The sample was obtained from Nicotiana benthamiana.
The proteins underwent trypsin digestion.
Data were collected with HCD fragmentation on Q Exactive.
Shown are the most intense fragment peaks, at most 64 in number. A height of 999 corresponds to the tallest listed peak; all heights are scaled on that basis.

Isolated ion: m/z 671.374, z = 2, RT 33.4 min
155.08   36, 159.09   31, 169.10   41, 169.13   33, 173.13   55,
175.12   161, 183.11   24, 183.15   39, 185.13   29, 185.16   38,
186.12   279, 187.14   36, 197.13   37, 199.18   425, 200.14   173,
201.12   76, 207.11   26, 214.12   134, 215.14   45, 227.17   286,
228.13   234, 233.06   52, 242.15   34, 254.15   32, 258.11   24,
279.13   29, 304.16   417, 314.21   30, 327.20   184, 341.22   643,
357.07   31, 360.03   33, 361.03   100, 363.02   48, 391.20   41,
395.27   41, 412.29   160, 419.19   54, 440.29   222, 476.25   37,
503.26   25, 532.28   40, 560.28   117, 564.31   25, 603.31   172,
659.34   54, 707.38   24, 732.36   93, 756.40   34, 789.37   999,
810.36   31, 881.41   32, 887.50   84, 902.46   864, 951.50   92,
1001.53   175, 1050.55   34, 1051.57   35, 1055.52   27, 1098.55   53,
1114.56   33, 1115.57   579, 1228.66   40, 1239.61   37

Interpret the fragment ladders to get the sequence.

Precursor m/z = 671.374, charge = 2+, neutral mass = 1340.733 Da.

y series (read from the C-terminus; start 19.018, water plus a proton):
y1 175.12: +156.10 = R
y2 304.16: +129.04 = E
y3 419.19: +115.03 = D
y4 532.28: +113.09 = L/I
y5 603.31: +71.03 = A
y6 732.36: +129.05 = E
y7 789.37: +57.01 = G
y8 902.46: +113.09 = L/I
y9 1001.53: +99.07 = V
y10 1115.57: +114.04 = N
y11 1228.66: +113.09 = L/I
MH+ minus the last y ion: 113.08 = L/I

b series, reading in from the N-terminus, initial value a proton (1.007):
b2 227.17: +226.16 = possibly L/I + L/I
b3 341.22: +114.05 = N
b4 440.29: +99.07 = V

The spectrum matches IINVIGEAIDER, whose calculated mass is 1340.730 Da. The masses do not tell L from I, so that choice is not read from the ladders.

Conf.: 99%
Fragment matches:
175.12  y1
185.13  int AI
186.12  int NV-28
199.18  a2
200.14  int IN-28
214.12  int NV
227.17  b2
228.13  int IN
258.11  int GEA
304.16  y2
327.20  int INV
341.22  b3
412.29  a4
419.19  y3
440.29  b4
532.28  y4
603.31  y5
732.36  y6
789.37  y7
902.46  y8
1001.53  y9
1098.55  y10-17
1115.57  y10
1228.66  y11